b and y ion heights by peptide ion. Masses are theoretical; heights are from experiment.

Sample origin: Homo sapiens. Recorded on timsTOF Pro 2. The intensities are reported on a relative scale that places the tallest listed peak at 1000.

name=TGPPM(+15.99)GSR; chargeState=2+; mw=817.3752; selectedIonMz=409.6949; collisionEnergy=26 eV
"mass","Abundance","annotation"
"717.3348","102","y7"
"660.3134","515","y6"
"644.2708","189","b7"
"563.2606","1000","y5"
"466.2079","146","y4"
"319.1725","524","y3"
//

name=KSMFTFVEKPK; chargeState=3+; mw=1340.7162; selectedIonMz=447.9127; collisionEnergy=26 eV
"mass","Abundance","annotation"
"995.5560","149","y8"
"848.4876","164","y7"
"747.4399","522","y6"
"742.3593","776","b6"
"607.3179","940","y10^2"
"600.3715","1000","y5"
"595.2908","179","b5"
"501.3031","448","y4"
"498.2816","880","y8^2"
"494.2432","761","b4"
"424.7475","463","y7^2"
"372.2605","806","y3"
"244.1656","896","y2"
//

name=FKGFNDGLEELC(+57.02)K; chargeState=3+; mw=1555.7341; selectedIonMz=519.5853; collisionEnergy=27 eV
"mass","Abundance","annotation"
"963.4452","295","y8"
"848.4182","621","y7"
"791.3968","495","y6"
"766.3519","400","b7"
"705.3401","347","y12^2"
"678.3127","463","y5"
"594.3035","274","b5"
"549.2701","642","y4"
"539.2477","316","y9^2"
"420.2275","874","y3"
"355.1689","526","b6^2"
"307.1435","1000","y2"
//

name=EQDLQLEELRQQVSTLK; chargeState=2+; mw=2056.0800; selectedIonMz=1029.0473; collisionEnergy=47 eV
"mass","Abundance","annotation"
"1443.8165","628","y12"
"1382.6910","663","b11"
"1330.7325","1000","y11"
"1201.6899","128","y10"
"1098.5314","116","b9"
"1072.6473","128","y9"
"959.5632","442","y8"
"856.4047","116","b7"
"727.3621","465","b6"
"614.2780","314","b5"
"547.3450","279","y5"
"448.2766","267","y4"
"373.1354","558","b3"
"361.2445","279","y3"
"260.1969","593","y2"
//

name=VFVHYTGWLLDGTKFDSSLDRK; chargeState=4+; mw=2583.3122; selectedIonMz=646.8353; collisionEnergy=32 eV
"mass","Abundance","annotation"
"1253.6484","343","y11"
"1103.5673","604","b9"
"1095.5793","403","y9"
"990.4832","216","b8"
"967.4843","157","y8"
"820.4159","291","y7"
"804.4039","149","b7"
"797.9254","358","y14^2"
"747.3824","1000","b6"
"741.3834","328","y13^2"
"705.3890","358","y6"
"684.8413","530","y12^2"
"646.3348","261","b5"
"627.3279","418","y11^2"
"618.3569","164","y5"
"608.8293","187","b10^2"
"598.8171","179","y10^2"
"548.2933","500","y9^2"
"531.3250","172","y4"
"495.7452","418","b8^2"
"484.2458","478","y8^2"
"483.2714","209","b4"
"418.2408","82","y3"
"303.2139","381","y2"
//

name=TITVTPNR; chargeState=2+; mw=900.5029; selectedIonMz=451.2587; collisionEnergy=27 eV
"mass","Abundance","annotation"
"687.3784","1000","y6"
"586.3307","300","y5"
"487.2623","420","y4"
"386.2146","435","y3"
"316.1867","100","b3"
"215.1390","415","b2"
//

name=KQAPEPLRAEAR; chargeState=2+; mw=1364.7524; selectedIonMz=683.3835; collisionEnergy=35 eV
"mass","Abundance","annotation"
"1120.6110","1000","b10"
"1109.6062","648","y10"
"812.4737","204","y7"
"554.2933","481","b5"
"446.2358","889","y4"
"246.1561","463","y2"
//

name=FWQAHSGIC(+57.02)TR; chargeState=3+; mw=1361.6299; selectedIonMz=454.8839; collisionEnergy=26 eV
"mass","Abundance","annotation"
"901.4308","370","y8"
"830.3937","630","y7"
"814.3631","1000","b7"
"693.3348","877","y6"
"608.2880","644","y10^2"
"606.3028","315","y5"
"549.2814","685","y4"
"515.2484","397","y9^2"
"462.2136","329","b3"
"451.2191","315","y8^2"
"436.1973","507","y3"
"415.7005","301","y7^2"
//

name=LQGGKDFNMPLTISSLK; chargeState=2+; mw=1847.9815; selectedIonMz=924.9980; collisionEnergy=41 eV
"mass","Abundance","annotation"
"1607.8462","96","y15"
"1502.7672","336","b14"
"1493.8032","231","y13"
"1250.6813","461","y11"
"1088.5193","96","b10"
"991.4666","298","b9"
"989.5700","221","y9"
"858.5295","471","y8"
"648.3926","125","y6"
"599.3148","385","b6"
"547.3450","96","y5"
"484.2878","798","b5"
"434.2609","1000","y4"
"347.2289","586","y3"
//

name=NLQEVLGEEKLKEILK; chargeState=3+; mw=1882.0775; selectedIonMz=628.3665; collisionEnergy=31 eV
"mass","Abundance","annotation"
"1381.7686","232","b12"
"1299.7882","432","y11"
"1186.7042","463","y10"
"1129.6827","368","y9"
"885.0246","126","y15^2"
"828.4825","568","y14^2"
"764.4532","337","y13^2"
"743.5026","295","y6"
"699.9319","811","y12^2"
"691.3879","105","b12^2"
"650.3978","631","y11^2"
"630.4185","126","y5"
"593.8557","705","y10^2"
"584.3038","790","b5"
"565.3450","368","y9^2"
"502.3235","232","y4"
"500.8237","1000","y8^2"
"485.2354","516","b4"
"373.2809","232","y3"
"356.1928","105","b3"
"260.1969","790","y2"
"228.1343","631","b2"
//

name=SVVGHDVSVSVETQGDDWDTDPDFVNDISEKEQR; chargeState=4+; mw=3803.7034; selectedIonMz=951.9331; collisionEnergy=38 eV
"mass","Abundance","annotation"
"1605.7209","128","y28^2"
"1463.1365","291","y25^2"
"1424.7017","267","b14"
"1419.6205","593","y24^2"
"1364.6804","546","y11"
"1305.5649","314","y22^2"
"1296.6431","233","b13"
"1255.0411","314","y21^2"
"1195.5953","116","b12"
"1191.0118","640","y20^2"
"1163.5089","604","b22^2"
"1162.5011","174","y19^2"
"1118.5437","267","y9"
"1104.9877","546","y18^2"
"1066.5527","488","b11"
"1047.4741","349","y17^2"
"967.4843","128","b10"
"954.4345","535","y16^2"
"949.4318","116","b18^2"
"896.9210","279","y15^2"
"880.4523","465","b9"
"856.3921","395","b17^2"
"846.3972","116","y14^2"
"788.8837","372","y13^2"
"781.3839","523","b8"
"776.3897","732","y6"
"741.3652","604","b15^2"
"740.3574","267","y12^2"
"694.3519","291","b7"
"682.8439","279","y11^2"
"648.8251","326","b13^2"
"598.3013","628","b12^2"
"560.3151","140","y4"
"559.7755","267","y9^2"
"533.7800","546","b11^2"
"502.7540","604","y8^2"
"432.2201","674","y3"
"391.1956","1000","b8^2"
//

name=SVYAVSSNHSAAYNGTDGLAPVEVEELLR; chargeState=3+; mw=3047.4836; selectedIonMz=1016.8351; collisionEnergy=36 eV
"mass","Abundance","annotation"
"1508.6764","634","b15"
"1439.7740","208","y13"
"1350.1672","248","y26^2"
"1337.6121","317","b13"
"1324.7471","129","y12"
"1154.6416","109","y10"
"1103.5116","228","b11"
"1083.6045","832","y9"
"1009.0154","208","y19^2"
"983.4505","683","b20^2"
"947.9319","604","b19^2"
"937.9783","564","y17^2"
"891.3899","416","b18^2"
"887.4833","257","y7"
"862.8792","644","b17^2"
"808.3835","327","b8"
"799.4252","456","y15^2"
"758.4407","1000","y6"
"662.8772","99","y12^2"
"659.3723","475","y5"
"587.7780","436","b12^2"
"577.8244","515","y10^2"
"542.3058","485","y9^2"
"520.2766","109","b5"
"401.2871","673","y3"
//